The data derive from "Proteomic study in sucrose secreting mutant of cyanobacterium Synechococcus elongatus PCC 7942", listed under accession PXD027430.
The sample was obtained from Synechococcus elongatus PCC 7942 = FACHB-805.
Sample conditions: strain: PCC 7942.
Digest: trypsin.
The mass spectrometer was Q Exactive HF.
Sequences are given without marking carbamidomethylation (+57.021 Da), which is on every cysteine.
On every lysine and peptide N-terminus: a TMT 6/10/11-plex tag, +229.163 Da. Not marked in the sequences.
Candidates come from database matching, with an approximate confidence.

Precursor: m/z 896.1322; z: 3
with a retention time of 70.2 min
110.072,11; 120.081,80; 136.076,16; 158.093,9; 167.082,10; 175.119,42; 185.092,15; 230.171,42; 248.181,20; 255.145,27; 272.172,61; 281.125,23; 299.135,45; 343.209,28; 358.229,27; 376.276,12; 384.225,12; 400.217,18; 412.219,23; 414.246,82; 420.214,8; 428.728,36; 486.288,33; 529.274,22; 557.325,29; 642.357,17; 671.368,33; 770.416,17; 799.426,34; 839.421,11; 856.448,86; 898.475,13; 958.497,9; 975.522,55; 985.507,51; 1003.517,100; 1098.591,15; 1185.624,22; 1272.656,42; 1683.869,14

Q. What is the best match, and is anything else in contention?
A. QQANQGFPSNLSSLSQQLDAAPR
How sure: 99%

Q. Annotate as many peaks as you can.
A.
120.08 → immonium F
158.09 → y1-NH3
167.08 → int PS-H2O
175.12 → y1
185.09 → int PS
230.17 → intact tag
255.15 → y2-NH3
272.17 → y2
281.13 → int PSN-H2O
299.14 → int PSN
343.21 → y3
358.23 → b1
412.22 → int PSNL
414.25 → y4
486.29 → b2
529.27 → y5
557.33 → b3
642.36 → y6
671.37 → b4
770.42 → y7
799.43 → b5
839.42 → b6-NH3
856.45 → b6
898.48 → y8
975.52 → a7
985.51 → y9
1003.52 → b7
1098.59 → y10
1185.62 → y11
1272.66 → y12
1683.87 → y16